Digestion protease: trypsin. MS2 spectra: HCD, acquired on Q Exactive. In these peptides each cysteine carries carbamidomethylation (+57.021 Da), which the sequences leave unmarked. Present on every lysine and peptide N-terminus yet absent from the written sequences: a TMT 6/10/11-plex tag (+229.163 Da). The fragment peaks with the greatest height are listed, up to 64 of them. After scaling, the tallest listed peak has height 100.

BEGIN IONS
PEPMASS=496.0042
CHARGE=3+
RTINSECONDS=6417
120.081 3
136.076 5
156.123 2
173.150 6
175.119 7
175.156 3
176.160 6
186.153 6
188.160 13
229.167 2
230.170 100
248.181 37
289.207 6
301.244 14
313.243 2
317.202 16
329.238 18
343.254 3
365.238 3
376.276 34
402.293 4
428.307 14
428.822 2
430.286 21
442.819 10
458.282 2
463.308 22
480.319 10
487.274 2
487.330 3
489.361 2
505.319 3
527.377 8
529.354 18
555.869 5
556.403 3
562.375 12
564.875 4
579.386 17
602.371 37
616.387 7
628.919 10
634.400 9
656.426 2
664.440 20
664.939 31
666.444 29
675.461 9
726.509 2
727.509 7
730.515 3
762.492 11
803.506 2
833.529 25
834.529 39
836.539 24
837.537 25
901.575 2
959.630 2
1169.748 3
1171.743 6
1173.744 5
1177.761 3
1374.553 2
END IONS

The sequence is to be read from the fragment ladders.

The precursor has m/z 496.0042 and charge 3+, which gives a neutral mass of 1484.991 Da.

With water plus a proton (19.018) as the starting point, the y ladder from the C-terminus reads:
y1 376.276: +357.258 = K(+229.16)
y2 505.319: +129.043 = E
y3 602.371: +97.052 = P
y4 959.630: +357.259 = K(+229.16)
How far from the last y ion to MH+? 526.37 = a gap (residues unknown)

From the N-terminus, the b series, with one proton (1.007) as its origin:
b1 329.238: +328.231 = V with the terminal +229.16
b2 428.307: +99.069 = V
b3 527.377: +99.070 = V

It matches VVVKPEK, which is 1484.990 Da by calculation.

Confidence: 99%
What each peak is: [(376.276, "y1"), (505.319, "y2"), (602.371, "y3"), (959.630, "y4"), (480.319, "y4^2"), (579.386, "y6^2"), (329.238, "b1"), (428.307, "b2"), (527.377, "b3"), (442.819, "b4^2"), (555.869, "b6^2"), (301.244, "a1"), (556.403, "int. VVK"), (230.170, "whole tag")]